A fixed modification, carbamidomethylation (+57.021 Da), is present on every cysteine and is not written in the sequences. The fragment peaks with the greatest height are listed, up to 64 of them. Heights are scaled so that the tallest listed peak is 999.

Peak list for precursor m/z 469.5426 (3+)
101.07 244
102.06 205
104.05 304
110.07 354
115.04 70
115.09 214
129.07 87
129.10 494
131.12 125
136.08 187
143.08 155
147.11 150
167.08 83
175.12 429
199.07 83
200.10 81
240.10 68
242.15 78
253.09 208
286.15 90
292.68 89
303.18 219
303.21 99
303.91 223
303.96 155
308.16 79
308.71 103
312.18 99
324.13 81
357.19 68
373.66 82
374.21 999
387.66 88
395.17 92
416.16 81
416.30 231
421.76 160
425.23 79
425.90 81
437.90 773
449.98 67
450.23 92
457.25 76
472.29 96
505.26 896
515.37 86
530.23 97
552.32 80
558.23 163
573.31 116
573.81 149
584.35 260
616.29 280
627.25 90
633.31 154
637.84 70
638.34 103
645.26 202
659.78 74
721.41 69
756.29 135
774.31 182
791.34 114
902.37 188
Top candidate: AADHYSEQMAQR
Probability: 99%
Elemental formula: C57H87N19O21S; Monoisotopic mass: 1405.6045 Da; Error: +1.1 ppm; Precursor neutral mass: 1405.606 Da; Residues whose order the peaks leave open: D3-H4
Marked peaks: 175.12 is y1, 303.18 is y2, 374.21 is y3, 505.26 is y4, 633.31 is y5, 143.08 is b2, 395.17 is b4, 558.23 is b5, 645.26 is b6, 774.31 is b7, 387.66 is b7(2+), 902.37 is b8, 286.15 is y2-NH3, 357.19 is y3-NH3, 616.29 is y5-NH3, 659.78 is y11-NH3(2+), 240.10 is b3-H2O, 627.25 is b6-H2O, 756.29 is b7-H2O, 115.09 is a2, 530.23 is a5, 200.10 is int(AQ), 253.09 is int(DH), 324.13 is int(ADH), 416.16 is int(DHY), 101.07 is Q immonium, 102.06 is E immonium, 104.05 is M immonium, 110.07 is H immonium, 136.08 is Y immonium

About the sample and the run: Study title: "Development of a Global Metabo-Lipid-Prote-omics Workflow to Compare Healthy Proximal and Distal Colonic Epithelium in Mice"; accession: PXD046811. The sample comes from Mus musculus. The proteins were cleaved with trypsin. Acquisition details: instrument Q Exactive HF-X, fragmentation HCD.